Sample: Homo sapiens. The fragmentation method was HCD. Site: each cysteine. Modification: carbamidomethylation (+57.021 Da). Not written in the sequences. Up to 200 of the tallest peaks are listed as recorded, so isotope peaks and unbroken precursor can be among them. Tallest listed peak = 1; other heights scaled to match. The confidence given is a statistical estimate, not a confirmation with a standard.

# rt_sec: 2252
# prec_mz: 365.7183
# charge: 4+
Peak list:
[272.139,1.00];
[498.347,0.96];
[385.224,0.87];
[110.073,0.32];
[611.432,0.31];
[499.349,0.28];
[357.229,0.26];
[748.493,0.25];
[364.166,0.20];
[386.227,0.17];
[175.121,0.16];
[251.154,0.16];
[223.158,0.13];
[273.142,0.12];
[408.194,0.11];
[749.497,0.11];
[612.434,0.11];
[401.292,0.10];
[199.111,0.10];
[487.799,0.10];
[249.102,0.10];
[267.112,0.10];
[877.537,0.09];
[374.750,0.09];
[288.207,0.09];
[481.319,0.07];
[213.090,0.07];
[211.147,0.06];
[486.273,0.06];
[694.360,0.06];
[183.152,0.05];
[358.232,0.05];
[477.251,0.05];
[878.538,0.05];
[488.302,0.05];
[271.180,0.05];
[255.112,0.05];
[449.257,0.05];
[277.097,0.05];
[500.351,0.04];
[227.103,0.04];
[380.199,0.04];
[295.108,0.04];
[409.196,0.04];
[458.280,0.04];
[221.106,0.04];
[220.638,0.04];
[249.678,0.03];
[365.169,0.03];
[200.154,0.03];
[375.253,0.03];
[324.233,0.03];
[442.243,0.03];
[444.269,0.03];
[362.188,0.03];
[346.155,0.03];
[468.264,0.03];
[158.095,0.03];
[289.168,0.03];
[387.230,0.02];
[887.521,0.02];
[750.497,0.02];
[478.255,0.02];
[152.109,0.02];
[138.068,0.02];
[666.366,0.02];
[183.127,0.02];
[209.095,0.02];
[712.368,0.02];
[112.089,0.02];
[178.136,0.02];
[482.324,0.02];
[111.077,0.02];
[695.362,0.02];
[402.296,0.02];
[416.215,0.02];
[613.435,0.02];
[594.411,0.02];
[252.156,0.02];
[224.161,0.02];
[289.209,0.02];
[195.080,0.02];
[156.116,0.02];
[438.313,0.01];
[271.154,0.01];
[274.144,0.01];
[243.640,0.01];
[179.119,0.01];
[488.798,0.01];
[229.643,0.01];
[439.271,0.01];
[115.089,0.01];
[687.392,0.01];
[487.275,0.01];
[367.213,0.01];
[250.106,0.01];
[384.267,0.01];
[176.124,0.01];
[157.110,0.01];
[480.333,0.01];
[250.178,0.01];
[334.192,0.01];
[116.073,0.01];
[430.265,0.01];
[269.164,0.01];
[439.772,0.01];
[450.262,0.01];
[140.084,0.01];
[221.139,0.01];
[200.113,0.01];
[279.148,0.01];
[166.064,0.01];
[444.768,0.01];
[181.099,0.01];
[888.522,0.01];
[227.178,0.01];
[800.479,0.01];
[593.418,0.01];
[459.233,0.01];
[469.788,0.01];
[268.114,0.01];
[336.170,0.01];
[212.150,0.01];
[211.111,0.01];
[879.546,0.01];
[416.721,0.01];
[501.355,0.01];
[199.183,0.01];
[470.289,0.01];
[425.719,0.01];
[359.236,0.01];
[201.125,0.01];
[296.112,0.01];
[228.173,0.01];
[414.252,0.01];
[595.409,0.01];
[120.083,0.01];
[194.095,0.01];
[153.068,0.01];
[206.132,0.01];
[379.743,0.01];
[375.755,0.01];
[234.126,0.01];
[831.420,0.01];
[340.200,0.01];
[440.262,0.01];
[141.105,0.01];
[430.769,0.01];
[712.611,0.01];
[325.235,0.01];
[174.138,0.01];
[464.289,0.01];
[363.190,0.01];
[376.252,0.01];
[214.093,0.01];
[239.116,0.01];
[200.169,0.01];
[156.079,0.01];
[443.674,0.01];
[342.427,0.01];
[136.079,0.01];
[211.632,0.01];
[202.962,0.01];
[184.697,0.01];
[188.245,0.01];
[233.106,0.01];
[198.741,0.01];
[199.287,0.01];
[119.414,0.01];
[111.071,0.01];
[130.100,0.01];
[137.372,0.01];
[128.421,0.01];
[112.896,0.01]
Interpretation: RDLTPEHLPLLR
Confidence: very strong, 99%
PTMs: none | Chemical formula: C65H110N20O18 | Mass error: +9.2 ppm | Matched intensity: 88% | Bond coverage: 10 of 11 | From protein: m7GpppX diphosphatase (DCPS, Q96C86) | Measured neutral mass: 1458.844 Da
Ions assigned: 110.073 is imm(H) | 111.077 is imm(H) iso1 | 112.089 is imm(R-NH3) | 157.110 is y1-H2O | 158.095 is y1-NH3 | 175.121 is y1 | 176.124 is y1 iso1 | 181.099 is internal-TP-H2O | 183.152 is internal-LP-CO | 199.111 is internal-TP | 199.183 is internal-LL-CO | 200.113 is internal-TP iso1 | 209.095 is internal-PE-H2O | 211.147 is internal-LP | 212.150 is internal-LP iso1 | 223.158 is internal-HL-CO | 224.161 is internal-HL-CO iso1 | 227.103 is internal-PE | 227.178 is internal-LL | 239.116 is internal-EH-CO | 243.640 is b4++ | 249.102 is internal-EH-H2O | 249.678 is y4++ | 250.106 is internal-EH-H2O iso1 | 250.178 is y4++ iso1 | 251.154 is internal-HL | 252.156 is internal-HL iso1 | 255.112 is b2-NH3 | 267.112 is internal-EH | 268.114 is internal-EH iso1 | 271.180 is y2-NH3 | 272.139 is b2 | 273.142 is b2 iso1 | 274.144 is b2 iso2 | 288.207 is y2 | 289.209 is y2 iso1 | 324.233 is internal-LPL | 325.235 is internal-LPL iso1 | 346.155 is internal-PEH-H2O | 357.229 is a3 | 358.232 is a3 iso1 | 359.236 is a3 iso2 | 362.188 is internal-EHL-H2O | 363.190 is internal-EHL-H2O iso1 | 364.166 is internal-PEH | 365.169 is internal-PEH iso1 | 374.750 is y6++ | 375.253 is y6++ iso1 | 375.755 is y6++ iso2 | 380.199 is internal-EHL | 384.267 is y3-NH3 | 385.224 is b3 | 386.227 is b3 iso1 | 387.230 is b3 iso2 | 401.292 is y3 | 402.296 is y3 iso1 | 416.215 is b7-H2O++ | 430.265 is y7-H2O++ | 430.769 is y7-H2O++ iso1 | 439.271 is y7++ | 439.772 is y7++ iso1 | 458.280 is a4 | 468.264 is b4-H2O | 477.251 is internal-PEHL | 478.255 is internal-PEHL iso1 | 480.333 is y4-H2O | 481.319 is y4-NH3 | 482.324 is y4-NH3 iso1 | 486.273 is b4 | 487.275 is b4 iso1 | 487.799 is y8++ | 488.302 is y8++ iso1 | 498.347 is y4 | 499.349 is y4 iso1 | 500.351 is y4 iso2 | 501.355 is y4 iso3 | 594.411 is y5-NH3 | 595.409 is y5-NH3 iso1 | 611.432 is y5 | 612.434 is y5 iso1 | 613.435 is y5 iso2 | 687.392 is internal-PEHLPL | 694.360 is b6-H2O | 695.362 is b6-H2O iso1 | 712.368 is b6 | 748.493 is y6 | 749.497 is y6 iso1 | 750.497 is y6 iso2 | 831.420 is b7-H2O | 877.537 is y7 | 878.538 is y7 iso1 | 879.546 is y7 iso2